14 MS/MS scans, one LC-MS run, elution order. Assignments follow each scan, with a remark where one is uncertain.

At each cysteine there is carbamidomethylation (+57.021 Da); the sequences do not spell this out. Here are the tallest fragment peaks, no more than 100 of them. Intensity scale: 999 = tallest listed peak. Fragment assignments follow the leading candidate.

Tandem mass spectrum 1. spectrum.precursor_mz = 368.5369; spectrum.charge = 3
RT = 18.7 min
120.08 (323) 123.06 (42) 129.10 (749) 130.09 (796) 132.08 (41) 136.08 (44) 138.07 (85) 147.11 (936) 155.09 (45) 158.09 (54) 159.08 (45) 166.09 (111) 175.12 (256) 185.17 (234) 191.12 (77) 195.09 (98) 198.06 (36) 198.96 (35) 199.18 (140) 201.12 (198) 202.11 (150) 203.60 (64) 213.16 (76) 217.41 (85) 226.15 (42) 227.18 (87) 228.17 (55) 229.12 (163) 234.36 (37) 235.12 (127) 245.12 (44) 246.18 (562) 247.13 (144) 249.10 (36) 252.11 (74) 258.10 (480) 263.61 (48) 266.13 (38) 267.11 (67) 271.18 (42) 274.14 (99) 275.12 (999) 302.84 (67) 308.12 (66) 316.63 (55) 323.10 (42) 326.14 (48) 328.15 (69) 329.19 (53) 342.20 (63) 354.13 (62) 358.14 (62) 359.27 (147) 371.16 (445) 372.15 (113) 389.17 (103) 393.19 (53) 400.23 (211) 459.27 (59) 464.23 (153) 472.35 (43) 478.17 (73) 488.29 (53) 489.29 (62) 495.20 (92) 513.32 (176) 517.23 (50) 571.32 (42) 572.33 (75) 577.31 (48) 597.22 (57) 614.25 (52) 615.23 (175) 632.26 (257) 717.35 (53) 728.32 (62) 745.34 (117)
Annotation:
147.11	y1
246.18	y2
359.27	y3
472.35	y4
275.12	b2
138.07	b2²⁺
389.17	b3
195.09	b3²⁺
517.23	b4
632.26	b5
316.63	b5²⁺
745.34	b6
129.10	y1-H2O
130.09	y1-NH3
228.17	y2-H2O
371.16	b3-H2O
614.25	b5-H2O
615.23	b5-NH3
308.12	b5-NH3²⁺
728.32	b6-NH3
247.13	a2
717.35	a6
185.17	int(IV-CO)
199.18	int(II-CO)
201.12	int(DI-CO)
213.16	int(IV)
227.18	int(II)
229.12	int(DI)
252.11	int(HN)
342.20	int(DII)
358.14	int(NQD)
495.20	int(HNQD)
ID: HHNQDIIVK
Reliability: very strong
Calculated mass: 1102.5883 Da
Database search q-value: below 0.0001
Residues whose order the peaks leave open: none

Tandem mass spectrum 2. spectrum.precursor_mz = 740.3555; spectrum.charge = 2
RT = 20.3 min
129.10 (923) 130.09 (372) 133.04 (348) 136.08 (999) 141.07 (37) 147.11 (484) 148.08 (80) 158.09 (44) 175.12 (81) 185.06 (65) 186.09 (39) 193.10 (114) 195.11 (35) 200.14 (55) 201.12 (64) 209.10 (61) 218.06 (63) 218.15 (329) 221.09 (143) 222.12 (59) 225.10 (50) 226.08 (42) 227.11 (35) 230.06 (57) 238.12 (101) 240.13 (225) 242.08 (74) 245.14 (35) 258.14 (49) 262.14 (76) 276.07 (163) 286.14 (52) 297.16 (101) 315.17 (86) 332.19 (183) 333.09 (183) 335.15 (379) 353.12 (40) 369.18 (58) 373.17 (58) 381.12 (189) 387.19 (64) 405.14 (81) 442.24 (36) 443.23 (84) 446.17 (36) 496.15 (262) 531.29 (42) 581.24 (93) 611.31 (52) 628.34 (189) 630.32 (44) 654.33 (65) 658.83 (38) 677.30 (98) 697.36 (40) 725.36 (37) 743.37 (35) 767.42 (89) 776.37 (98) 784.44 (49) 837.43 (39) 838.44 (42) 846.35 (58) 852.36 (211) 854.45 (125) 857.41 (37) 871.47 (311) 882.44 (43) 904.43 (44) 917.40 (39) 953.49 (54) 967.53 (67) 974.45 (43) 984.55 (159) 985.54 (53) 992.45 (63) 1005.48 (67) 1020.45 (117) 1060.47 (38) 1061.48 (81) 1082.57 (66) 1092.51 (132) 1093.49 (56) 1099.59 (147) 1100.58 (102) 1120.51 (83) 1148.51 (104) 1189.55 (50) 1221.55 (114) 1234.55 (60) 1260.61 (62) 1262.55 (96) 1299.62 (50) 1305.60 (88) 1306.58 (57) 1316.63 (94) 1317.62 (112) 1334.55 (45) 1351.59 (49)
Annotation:
147.11	y1
218.15	y2
332.19	y3
531.29	y5
628.34	y6
784.44	y7
871.47	y8
984.55	y9
1099.59	y10
630.32	y11²⁺
1316.63	y12
658.83	y12²⁺
221.09	b2
381.12	b3
496.15	b4
852.36	b7
1020.45	b9
1148.51	b10
1262.55	b11
129.10	y1-H2O
130.09	y1-NH3
200.14	y2-H2O
201.12	y2-NH3
315.17	y3-NH3
442.24	y4-H2O
443.23	y4-NH3
611.31	y6-NH3
767.42	y7-NH3
854.45	y8-NH3
967.53	y9-NH3
1082.57	y10-NH3
1299.62	y12-NH3
193.10	a2
353.12	a3
1120.51	a10
158.09	int(NA-CO)
186.09	int(NA)
218.06	int(GC)
276.07	int(CD)
297.16	int(PAQ)
333.09	int(GCD)
446.17	int(GCDI)
133.04	imm. C(cam)
136.08	imm. Y
ID: YGCDISRPAQNAK
Reliability: very strong
Calculated mass: 1478.6936 Da
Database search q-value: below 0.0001
Residues whose order the peaks leave open: none

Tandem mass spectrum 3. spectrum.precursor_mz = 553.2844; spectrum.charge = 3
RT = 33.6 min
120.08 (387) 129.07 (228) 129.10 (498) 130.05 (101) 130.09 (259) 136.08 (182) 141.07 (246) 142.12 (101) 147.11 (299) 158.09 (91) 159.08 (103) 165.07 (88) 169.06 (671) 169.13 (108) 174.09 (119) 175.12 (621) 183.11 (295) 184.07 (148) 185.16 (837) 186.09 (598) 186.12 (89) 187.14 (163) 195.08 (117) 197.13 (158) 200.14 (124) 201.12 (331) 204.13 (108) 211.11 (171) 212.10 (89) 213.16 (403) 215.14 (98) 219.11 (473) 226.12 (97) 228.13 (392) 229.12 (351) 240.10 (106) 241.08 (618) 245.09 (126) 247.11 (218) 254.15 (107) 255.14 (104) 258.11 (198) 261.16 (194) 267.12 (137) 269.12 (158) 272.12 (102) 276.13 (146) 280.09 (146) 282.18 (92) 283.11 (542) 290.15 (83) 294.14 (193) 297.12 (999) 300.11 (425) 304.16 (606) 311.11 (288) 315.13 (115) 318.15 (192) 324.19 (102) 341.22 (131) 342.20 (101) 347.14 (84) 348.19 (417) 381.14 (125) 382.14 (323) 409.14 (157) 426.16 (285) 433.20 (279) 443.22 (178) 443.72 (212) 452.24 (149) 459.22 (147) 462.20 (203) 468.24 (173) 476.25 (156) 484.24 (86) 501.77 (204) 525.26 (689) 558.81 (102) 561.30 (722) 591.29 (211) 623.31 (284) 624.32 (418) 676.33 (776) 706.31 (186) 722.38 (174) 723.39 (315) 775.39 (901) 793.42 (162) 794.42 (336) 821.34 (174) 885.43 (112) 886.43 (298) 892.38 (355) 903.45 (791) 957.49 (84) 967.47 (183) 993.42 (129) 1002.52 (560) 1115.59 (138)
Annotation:
175.12	y1
304.16	y2
433.20	y3
561.30	y4
676.33	y5
775.39	y6
903.45	y7
452.24	y7²⁺
1002.52	y8
501.77	y8²⁺
315.13	b3
158.09	y1-NH3
886.43	y7-NH3
443.22	y7-H2O²⁺
443.72	y7-NH3²⁺
169.06	b2-H2O
297.12	b3-H2O
426.16	b4-H2O
159.08	a2
324.19	int(EVI-H2O)
341.22	int(IVQ)
342.20	int(EVI)
ID: EGQEVIVQVDKEER
Reliability: very strong
Calculated mass: 1656.8319 Da
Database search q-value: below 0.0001
Residues whose order the peaks leave open: E1-Q3, E4-I6
Further peaks fit a co-eluting peptide: M(ox)YAVFQSGGK [z=2] - y1 147.11, y2 204.13, y3 261.16, b2 311.11, y4 348.19, b3 382.14, y5 476.25, y6 623.31, y7 722.38, y8 793.42

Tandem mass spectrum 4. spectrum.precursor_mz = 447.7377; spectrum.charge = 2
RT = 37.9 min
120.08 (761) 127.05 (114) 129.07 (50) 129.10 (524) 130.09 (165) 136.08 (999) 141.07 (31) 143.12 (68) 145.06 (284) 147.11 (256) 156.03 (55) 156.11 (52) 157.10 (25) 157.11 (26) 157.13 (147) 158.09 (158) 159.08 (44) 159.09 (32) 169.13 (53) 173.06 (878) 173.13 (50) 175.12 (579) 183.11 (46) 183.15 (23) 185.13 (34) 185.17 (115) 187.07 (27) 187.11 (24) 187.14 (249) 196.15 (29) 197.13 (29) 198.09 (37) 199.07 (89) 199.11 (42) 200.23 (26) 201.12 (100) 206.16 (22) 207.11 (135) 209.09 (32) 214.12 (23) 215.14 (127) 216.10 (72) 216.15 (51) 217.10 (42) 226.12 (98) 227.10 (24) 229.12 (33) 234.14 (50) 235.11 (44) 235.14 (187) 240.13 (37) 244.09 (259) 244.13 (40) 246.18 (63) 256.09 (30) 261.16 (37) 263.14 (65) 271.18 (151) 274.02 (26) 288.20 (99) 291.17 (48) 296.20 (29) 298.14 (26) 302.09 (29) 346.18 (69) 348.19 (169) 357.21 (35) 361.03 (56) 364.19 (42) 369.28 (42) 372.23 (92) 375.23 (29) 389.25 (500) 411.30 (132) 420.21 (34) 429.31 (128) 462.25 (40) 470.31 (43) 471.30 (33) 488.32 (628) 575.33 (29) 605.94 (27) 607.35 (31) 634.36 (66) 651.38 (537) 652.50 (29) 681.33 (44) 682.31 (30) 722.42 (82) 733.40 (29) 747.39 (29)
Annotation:
175.12	y1
288.20	y2
389.25	y3
488.32	y4
651.38	y5
722.42	y6
173.06	b2
244.09	b3
157.11	y1-H2O
158.09	y1-NH3
271.18	y2-NH3
372.23	y3-NH3
470.31	y4-H2O
471.30	y4-NH3
634.36	y5-NH3
145.06	a2
216.10	a3
129.07	int(GA)
173.13	int(VT-CO)
183.11	int(VT-H2O)
187.14	int(TI-CO)
197.13	int(TI-H2O)
201.12	int(VT)
207.11	int(AY-CO)
215.14	int(TI)
235.11	int(AY)
235.14	int(YV-CO)
263.14	int(YV)
346.18	int(YVT-H2O)
364.19	int(YVT)
136.08	imm. Y
159.09	y1-NH3 M+1
ID: DGAYVTIR
Reliability: very strong
Calculated mass: 893.4607 Da
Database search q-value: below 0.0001
Residues whose order the peaks leave open: D1-G2

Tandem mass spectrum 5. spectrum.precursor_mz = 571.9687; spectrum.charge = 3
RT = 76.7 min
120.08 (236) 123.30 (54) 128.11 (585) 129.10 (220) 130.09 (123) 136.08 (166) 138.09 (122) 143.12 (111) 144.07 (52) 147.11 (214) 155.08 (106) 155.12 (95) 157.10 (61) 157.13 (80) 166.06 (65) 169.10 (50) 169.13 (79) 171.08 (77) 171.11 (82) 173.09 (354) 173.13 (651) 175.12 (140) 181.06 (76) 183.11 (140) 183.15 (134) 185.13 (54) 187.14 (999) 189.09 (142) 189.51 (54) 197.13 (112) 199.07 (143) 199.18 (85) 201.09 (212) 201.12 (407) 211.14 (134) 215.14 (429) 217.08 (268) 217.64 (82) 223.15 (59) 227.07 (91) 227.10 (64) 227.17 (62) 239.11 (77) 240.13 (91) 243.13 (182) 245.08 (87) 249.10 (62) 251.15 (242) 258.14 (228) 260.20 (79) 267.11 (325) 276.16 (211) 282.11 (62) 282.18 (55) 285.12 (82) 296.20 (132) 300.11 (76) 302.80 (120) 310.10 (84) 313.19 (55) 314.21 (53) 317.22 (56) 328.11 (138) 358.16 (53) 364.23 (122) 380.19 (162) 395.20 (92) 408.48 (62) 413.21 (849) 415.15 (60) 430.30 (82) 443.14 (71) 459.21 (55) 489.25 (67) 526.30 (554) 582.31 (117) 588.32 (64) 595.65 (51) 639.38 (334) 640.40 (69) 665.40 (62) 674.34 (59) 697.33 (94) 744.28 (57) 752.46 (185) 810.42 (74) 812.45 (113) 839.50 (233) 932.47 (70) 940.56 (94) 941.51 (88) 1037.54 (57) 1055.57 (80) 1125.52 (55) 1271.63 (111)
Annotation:
147.11	y1
276.16	y2
413.21	y3
526.30	y4
639.38	y5
752.46	y6
839.50	y7
940.56	y8
1055.57	y9
1271.63	y11
201.12	b2
314.21	b3
129.10	y1-H2O
130.09	y1-NH3
258.14	y2-H2O
395.20	y3-H2O
183.11	b2-H2O
296.20	b3-H2O
173.13	a2
364.23	int(ILH)
380.19	int(LHE)
459.21	int(TIED)
ID: VTIEDTDTSLILHEK
Reliability: very strong
Calculated mass: 1712.8832 Da
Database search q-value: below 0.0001
Residues whose order the peaks leave open: V1-T2, D5-T6

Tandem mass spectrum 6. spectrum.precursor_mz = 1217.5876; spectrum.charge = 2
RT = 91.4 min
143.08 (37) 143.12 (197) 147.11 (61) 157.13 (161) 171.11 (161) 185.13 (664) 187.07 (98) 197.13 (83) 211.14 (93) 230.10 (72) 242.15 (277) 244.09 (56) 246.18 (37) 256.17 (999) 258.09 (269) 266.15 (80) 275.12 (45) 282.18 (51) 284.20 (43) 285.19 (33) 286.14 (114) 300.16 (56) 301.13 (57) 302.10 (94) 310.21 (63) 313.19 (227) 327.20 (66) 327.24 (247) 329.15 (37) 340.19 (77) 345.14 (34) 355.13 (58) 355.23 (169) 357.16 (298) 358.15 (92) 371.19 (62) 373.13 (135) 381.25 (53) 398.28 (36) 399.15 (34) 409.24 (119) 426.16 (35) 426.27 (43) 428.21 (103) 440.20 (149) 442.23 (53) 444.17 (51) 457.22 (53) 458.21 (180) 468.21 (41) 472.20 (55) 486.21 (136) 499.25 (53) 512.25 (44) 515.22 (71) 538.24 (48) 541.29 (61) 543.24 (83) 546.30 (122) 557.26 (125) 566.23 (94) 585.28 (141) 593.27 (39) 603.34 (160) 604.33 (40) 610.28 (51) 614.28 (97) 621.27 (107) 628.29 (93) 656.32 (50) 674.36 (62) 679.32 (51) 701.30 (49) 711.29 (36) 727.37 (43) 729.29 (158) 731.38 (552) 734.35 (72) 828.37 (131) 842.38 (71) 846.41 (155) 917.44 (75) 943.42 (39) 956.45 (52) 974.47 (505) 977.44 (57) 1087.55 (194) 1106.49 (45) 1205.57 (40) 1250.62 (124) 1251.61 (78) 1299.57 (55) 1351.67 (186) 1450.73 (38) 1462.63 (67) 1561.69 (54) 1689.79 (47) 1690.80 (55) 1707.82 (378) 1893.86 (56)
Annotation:
147.11	y1
246.18	y2
409.24	y3
546.30	y4
674.36	y6
731.38	y7
846.41	y8
917.44	y9
974.47	y10
1087.55	y11
1250.62	y12
1351.67	y13
1450.73	y14
1707.82	y16
1893.86	y18
185.13	b2
256.17	b3
355.23	b4
426.27	b5
541.29	b6
727.37	b8
956.45	y10-H2O
1689.79	y16-H2O
1690.80	y16-NH3
157.13	a2
327.24	a4
398.28	a5
143.08	int(AA)
143.12	int(AV-CO)
171.11	int(AV)
187.07	int(AD)
230.10	int(PC-CO)
242.15	int(AAV)
244.09	int(ADG)
258.09	int(PC)
286.14	int(VAD)
301.13	int(HY)
302.10	int(DGE)
313.19	int(AAVA)
357.16	int(PCV)
358.15	int(GHY)
373.13	int(ADGE)
399.15	int(DGEP)
457.22	int(GHYV)
621.27	int(PCVTY)
734.35	int(PCVTYI)
ID: IAAVADGEPCVTYIGADGAGHYVK
Reliability: very strong
Calculated mass: 2433.1635 Da
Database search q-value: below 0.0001
Residues whose order the peaks leave open: I1-A2, G7-E8, P9-C10, A19-G20

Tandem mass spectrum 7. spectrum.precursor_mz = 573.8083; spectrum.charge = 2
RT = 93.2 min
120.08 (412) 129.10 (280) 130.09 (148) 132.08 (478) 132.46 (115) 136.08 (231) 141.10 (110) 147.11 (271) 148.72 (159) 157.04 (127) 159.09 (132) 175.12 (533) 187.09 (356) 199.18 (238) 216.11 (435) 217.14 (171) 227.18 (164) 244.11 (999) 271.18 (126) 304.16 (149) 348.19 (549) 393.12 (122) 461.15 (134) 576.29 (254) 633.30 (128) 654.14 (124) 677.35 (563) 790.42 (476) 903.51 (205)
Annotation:
175.12	y1
576.29	y5
677.35	y6
790.42	y7
903.51	y8
244.11	b2
271.18	y2-NH3
216.11	a2
199.18	int(II-CO)
227.18	int(II)
159.09	imm. W
ID: GWIITGCAIR
Reliability: very strong
Calculated mass: 1145.6015 Da
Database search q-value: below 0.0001
Residues whose order the peaks leave open: G1-W2, G6-I9

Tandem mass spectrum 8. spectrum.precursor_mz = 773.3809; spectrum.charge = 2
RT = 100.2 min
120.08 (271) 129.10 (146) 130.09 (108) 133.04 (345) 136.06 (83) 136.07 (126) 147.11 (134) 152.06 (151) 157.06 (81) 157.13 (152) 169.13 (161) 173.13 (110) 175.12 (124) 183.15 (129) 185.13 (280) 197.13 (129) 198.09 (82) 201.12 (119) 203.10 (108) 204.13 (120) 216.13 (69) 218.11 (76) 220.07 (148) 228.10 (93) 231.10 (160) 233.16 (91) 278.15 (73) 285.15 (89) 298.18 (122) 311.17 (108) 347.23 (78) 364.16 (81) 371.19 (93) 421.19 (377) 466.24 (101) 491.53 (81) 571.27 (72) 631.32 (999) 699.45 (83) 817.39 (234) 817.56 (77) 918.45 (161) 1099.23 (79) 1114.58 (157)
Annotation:
147.11	y1
204.13	y2
364.16	y3
421.19	y4
631.32	y6
817.39	y7
918.45	y8
1114.58	y10
185.13	b2
129.10	y1-H2O
130.09	y1-NH3
157.13	a2
169.13	int(PV-CO)
173.13	int(VT-CO)
197.13	int(PV)
201.12	int(VT)
298.18	int(PVT)
133.04	imm. C(cam)
ID: IACSPVTWPIGCGK
Reliability: very strong
Calculated mass: 1544.7480 Da
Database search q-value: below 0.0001
Residues whose order the peaks leave open: I1-A2, C3-S4, P5-V6, P9-I10

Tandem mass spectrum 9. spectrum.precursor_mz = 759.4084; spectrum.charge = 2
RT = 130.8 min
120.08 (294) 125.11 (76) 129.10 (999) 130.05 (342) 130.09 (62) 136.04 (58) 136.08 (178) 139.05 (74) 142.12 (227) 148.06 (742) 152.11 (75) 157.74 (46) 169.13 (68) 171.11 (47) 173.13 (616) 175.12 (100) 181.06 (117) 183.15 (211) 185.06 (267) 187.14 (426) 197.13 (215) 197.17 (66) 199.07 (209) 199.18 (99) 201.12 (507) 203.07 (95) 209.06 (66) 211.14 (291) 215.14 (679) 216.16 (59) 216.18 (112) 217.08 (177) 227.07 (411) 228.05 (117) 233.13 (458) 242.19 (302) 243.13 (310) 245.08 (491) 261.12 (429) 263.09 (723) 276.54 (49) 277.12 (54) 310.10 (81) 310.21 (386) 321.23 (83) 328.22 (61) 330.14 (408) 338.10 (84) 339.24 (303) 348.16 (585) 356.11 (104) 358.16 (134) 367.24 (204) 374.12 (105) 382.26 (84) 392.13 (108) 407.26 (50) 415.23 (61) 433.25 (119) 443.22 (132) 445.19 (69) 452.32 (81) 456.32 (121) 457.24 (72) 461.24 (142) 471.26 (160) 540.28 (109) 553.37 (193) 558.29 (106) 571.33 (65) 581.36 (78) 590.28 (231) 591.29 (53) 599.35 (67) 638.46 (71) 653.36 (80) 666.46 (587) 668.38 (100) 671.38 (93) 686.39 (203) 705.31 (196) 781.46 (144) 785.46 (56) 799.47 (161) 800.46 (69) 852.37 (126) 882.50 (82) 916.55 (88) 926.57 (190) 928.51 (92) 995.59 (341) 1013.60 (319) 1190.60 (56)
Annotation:
148.06	y1
263.09	y2
392.13	y3
852.37	y7
1190.60	y10
215.14	b2
328.22	b3
456.32	b4
553.37	b5
666.46	b6
382.26	b7²⁺
926.57	b8
1013.60	b9
130.05	y1-H2O
245.08	y2-H2O
374.12	y3-H2O
197.13	b2-H2O
310.21	b3-H2O
995.59	b9-H2O
187.14	a2
638.46	a6
339.24	int(IKP)
348.16	int(PYS)
358.16	int(LED)
445.19	int(SLED)
452.32	int(IKPL)
461.24	int(LPYS)
471.26	int(PLPY)
558.29	int(PLPYS)
590.28	int(PYSLE)
671.38	int(PLPYSL)
705.31	int(PYSLED)
136.08	imm. Y
ID: LTIKPLPYSLEDE
Reliability: very strong
Calculated mass: 1516.8025 Da
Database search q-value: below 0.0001
Residues whose order the peaks leave open: L1-T2

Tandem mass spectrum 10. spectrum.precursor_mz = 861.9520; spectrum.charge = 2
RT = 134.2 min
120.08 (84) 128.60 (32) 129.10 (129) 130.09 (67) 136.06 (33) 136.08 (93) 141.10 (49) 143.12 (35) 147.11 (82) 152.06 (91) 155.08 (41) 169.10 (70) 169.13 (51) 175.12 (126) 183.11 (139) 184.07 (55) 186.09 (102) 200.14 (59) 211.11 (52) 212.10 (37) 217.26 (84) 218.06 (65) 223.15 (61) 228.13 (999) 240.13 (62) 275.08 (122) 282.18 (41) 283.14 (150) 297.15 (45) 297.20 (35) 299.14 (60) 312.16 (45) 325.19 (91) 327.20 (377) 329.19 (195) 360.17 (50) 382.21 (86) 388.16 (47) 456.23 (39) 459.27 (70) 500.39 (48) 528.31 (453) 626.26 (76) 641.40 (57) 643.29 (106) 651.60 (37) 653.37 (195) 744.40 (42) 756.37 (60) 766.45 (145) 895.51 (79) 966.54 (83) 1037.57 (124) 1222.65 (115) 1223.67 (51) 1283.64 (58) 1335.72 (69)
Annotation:
175.12	y1
329.19	y3
653.37	y7
766.45	y8
895.51	y9
966.54	y10
1037.57	y11
1222.65	y13
218.06	b2
275.08	b3
388.16	b4
312.16	y3-NH3
360.17	a4
228.13	int(AGV)
282.18	int(LPA)
325.19	int(PAGV)
ID: GCGLLNAAAELPAGVPGR
Reliability: very strong
Calculated mass: 1721.8883 Da
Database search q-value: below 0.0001
Residues whose order the peaks leave open: G1-C2, N6-A7, P12-V15, P16-G17

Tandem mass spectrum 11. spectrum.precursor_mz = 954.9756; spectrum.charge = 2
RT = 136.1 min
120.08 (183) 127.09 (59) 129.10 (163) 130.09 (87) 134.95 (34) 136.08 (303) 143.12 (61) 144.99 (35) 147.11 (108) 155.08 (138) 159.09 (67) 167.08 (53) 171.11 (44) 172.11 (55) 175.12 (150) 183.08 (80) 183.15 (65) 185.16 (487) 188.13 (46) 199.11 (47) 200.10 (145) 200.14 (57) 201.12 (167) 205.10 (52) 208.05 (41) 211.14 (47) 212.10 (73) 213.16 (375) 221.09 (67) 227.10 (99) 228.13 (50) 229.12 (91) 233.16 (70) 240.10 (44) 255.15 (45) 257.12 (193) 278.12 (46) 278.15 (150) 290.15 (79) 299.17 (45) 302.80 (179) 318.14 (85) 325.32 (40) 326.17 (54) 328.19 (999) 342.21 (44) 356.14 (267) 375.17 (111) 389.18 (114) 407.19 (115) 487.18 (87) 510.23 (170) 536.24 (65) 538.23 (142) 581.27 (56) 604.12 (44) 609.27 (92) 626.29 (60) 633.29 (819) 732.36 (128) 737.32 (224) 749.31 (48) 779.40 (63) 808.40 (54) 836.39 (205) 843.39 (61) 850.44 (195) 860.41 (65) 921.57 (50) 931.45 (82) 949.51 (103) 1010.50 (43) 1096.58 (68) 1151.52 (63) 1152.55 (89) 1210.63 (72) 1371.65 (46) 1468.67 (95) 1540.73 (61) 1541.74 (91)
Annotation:
147.11	y1
278.15	y2
407.19	y3
536.24	y4
633.29	y5
732.36	y6
860.41	y7
931.45	y8
1151.52	y10
1468.67	y13
213.16	b2
328.19	b3
129.10	y1-H2O
130.09	y1-NH3
389.18	y3-H2O
843.39	y7-NH3
185.16	a2
127.09	int(PG-CO)
155.08	int(PG)
183.15	int(LP-CO)
199.11	int(PE-CO)
200.14	int(QV-CO)
201.12	int(DL-CO)
211.14	int(LP)
221.09	int(GY)
227.10	int(PE)
228.13	int(QV)
229.12	int(DL)
299.17	int(AQV)
318.14	int(PGY)
326.17	int(DLP)
356.14	int(PEE)
375.17	int(PGYG)
487.18	int(PEEM)
538.23	int(PGYGY)
609.27	int(PGYGYA)
136.08	imm. Y
ID: LVDLPGYGYAQVPEEMK
Reliability: very strong
Calculated mass: 1907.9339 Da
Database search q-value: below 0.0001
Residues whose order the peaks leave open: L1-V2, P5-Y7, G8-Y9
Further peaks fit a co-eluting peptide: AQGLNSENFVAFNLTER [z=2] - y1 175.12, b2 200.10, b3 257.12, y6 779.40, y7 850.44, y8 949.51, y9 1096.58, y13 1540.73

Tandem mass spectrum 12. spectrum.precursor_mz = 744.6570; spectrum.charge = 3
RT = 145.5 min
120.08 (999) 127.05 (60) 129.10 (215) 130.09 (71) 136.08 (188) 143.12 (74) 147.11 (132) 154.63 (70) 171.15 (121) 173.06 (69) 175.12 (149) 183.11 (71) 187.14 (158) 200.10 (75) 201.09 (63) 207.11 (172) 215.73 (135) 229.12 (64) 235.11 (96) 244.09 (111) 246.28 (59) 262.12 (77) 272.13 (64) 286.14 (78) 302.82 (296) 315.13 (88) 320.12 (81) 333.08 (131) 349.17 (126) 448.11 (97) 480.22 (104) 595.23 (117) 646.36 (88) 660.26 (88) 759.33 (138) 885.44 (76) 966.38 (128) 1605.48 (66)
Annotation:
147.11	y1
349.17	y3
480.22	y4
595.23	y5
966.38	y9
759.33	b7
129.10	y1-H2O
130.09	y1-NH3
171.15	a2
244.09	int(GDA)
286.14	int(GDL)
315.13	int(DAQ)
320.12	int(FGD)
333.08	int(DCG)
448.11	int(DCGD)
120.08	imm. F
ID: VVDCGDLVFNFGDAQDMSDK
Reliability: strong
Calculated mass: 2230.9511 Da
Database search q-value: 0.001
Residues whose order the peaks leave open: V1-L7, V8-F11, G12-Q15, S18-D19

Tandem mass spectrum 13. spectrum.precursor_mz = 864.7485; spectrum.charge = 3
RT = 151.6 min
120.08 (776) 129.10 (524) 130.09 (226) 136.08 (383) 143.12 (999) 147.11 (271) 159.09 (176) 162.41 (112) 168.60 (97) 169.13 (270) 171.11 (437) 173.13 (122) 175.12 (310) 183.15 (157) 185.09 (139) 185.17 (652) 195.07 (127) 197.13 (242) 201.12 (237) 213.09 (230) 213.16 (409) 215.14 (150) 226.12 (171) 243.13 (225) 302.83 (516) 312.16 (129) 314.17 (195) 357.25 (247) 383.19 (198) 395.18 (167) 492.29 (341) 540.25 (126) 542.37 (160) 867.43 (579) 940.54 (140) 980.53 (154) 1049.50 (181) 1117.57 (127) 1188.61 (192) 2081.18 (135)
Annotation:
175.12	y1
492.29	y4
867.43	y7
980.53	y8
1117.57	y9
1188.61	y10
171.11	b2
383.19	b4-H2O
143.12	a2
173.13	int(TV-CO)
201.12	int(TV)
395.18	int(AHW)
120.08	imm. F
136.08	imm. Y
159.09	imm. W
ID: AVETVDFM(ox)TAHWAHLPYDFLGR
Reliability: strong
Calculated mass: 2591.2267 Da
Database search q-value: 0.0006
Residues whose order the peaks leave open: A1-V2, E3-W12, P16-D18, F19-G21

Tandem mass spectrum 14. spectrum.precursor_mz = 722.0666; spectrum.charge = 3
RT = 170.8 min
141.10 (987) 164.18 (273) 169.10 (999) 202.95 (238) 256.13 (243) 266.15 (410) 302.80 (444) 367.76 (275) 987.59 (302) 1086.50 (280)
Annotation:
987.59	y8
169.10	b2
266.15	b3
141.10	a2
256.13	int(APS)
ID: APPAPSAEETLLTEIRDLLK
Reliability: weak

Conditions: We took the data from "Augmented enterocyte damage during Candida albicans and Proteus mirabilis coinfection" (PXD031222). Species in the dataset: Candida albicans and Proteus mirabilis HI4320. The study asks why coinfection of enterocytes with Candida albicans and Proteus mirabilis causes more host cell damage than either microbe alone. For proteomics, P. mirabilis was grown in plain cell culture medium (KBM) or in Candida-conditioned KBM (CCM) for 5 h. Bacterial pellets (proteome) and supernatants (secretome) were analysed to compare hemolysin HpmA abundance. Conditions of this sample: strain: HI4320; medium: KBM cell culture medium; treatment: none (unconditioned medium); time: 5 h. enzyme=trypsin. Instrument: Q Exactive HF.